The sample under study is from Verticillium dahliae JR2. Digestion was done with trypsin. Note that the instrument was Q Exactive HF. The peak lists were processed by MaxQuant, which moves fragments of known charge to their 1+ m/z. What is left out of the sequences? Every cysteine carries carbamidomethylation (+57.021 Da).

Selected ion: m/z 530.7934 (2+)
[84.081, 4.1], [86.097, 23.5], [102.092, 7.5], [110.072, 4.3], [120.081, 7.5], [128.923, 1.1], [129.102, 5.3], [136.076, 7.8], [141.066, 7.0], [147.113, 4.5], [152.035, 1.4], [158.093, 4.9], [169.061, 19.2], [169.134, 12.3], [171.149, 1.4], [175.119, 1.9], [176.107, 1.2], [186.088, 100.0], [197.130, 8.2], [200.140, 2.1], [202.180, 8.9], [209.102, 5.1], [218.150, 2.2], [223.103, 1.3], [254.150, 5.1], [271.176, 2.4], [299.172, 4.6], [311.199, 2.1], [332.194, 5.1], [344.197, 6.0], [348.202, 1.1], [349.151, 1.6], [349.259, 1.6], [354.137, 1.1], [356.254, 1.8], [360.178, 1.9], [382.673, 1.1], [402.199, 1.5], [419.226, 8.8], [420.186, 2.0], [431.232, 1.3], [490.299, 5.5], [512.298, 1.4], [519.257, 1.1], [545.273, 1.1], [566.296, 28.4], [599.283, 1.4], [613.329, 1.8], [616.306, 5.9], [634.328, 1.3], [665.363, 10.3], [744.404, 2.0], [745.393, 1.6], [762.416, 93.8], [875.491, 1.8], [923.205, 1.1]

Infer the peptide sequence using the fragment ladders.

Precursor m/z 530.7934 at 2+ works out to 1059.572 Da neutral mass.

y series, reading in from the C-terminus, initial value water plus a proton (19.018):
y1 147.113: +128.095 = K
y2 218.150: +71.037 = A
y3 332.194: +114.044 = N
y4 419.226: +87.032 = S
y5 566.296: +147.070 = F
y6 665.363: +99.067 = V
y7 762.416: +97.053 = P
From the final y ion to the whole peptide (MH+): 298.16 = a gap that this step does not resolve

b series | from N-terminus | start H+ (1.007):
b2 186.088: +185.081 = maybe A + N, or G + Q; order not shown
b3 299.172: +113.084 = L/I

Result: [gap 185.081]LPVFSNAK, incomplete where a mass is shown. L = Leu or Ile.

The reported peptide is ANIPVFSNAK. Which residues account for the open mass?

185.081 = AN (calculated 185.080)
Total: 1059.571 Da calculated, 1059.572 Da from the precursor.

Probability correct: 0.99
Identified fragments: Imm-K-NH3 = 84.08; Imm-L/I = 86.10; Imm-F = 120.08; y(1)-H2O = 129.10; y(1) = 147.11; a(2) = 158.09; b(2)-NH3 = 169.06; int PV-CO = 169.13; b(2) = 186.09; int PV = 197.13; y(2)-H2O = 200.14; y(2) = 218.15; a(3) = 271.18; b(3) = 299.17; y(3) = 332.19; int PVF = 344.20; int FSN = 349.15; y(4)-NH3 = 402.20; y(4) = 419.23; int FSNA = 420.19; int PVFS = 431.23; int PVFSN = 545.27; y(5) = 566.30; int PVFSNA = 616.31; y(6) = 665.36; y(7)-H2O = 744.40; y(7)-NH3 = 745.39; y(7) = 762.42